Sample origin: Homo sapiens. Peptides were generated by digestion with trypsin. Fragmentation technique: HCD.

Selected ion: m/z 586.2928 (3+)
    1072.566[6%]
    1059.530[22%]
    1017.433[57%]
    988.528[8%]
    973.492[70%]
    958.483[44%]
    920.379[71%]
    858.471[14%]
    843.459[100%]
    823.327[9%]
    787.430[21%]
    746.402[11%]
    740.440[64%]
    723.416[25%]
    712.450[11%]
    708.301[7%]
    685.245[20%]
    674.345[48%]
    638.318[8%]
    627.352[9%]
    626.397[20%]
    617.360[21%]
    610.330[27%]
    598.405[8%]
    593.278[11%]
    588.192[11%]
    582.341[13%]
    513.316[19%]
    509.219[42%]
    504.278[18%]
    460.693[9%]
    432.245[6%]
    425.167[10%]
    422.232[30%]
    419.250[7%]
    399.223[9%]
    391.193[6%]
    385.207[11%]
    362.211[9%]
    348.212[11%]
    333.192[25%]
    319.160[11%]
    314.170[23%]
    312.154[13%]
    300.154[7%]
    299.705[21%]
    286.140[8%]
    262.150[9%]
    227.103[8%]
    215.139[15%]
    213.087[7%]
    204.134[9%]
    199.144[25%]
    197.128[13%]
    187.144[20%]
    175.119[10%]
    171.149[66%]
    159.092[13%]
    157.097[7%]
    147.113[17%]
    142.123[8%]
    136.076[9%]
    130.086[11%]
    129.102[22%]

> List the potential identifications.
#1 RKVEINPPDDMEWK (confidence 0.99)

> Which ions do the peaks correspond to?
129.102 y1-H2O, 130.086 y1-NH3, 147.113 y1, 159.092 imm W, 333.192 y2, 362.211 b6-NH3^2+, 419.250 b7^2+, 425.167 internal PPDD, 460.693 y7^2+, 509.219 y8^2+, 513.316 b4, 588.192 internal PDDME, 593.278 y4, 598.405 a5, 626.397 b5, 685.245 internal PPDDME, 708.301 y5, 712.450 a6, 723.416 b6-NH3, 740.440 b6, 823.327 y6, 920.379 y7, 1017.433 y8

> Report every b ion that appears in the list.
b4, b5, b6 and b7.

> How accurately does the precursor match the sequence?
The error is -2.7 ppm, given a calculated m/z of 586.2944.

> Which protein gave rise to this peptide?
Protein SGT1 homolog (SUGT1, Q9Y2Z0), residues 350 to 363.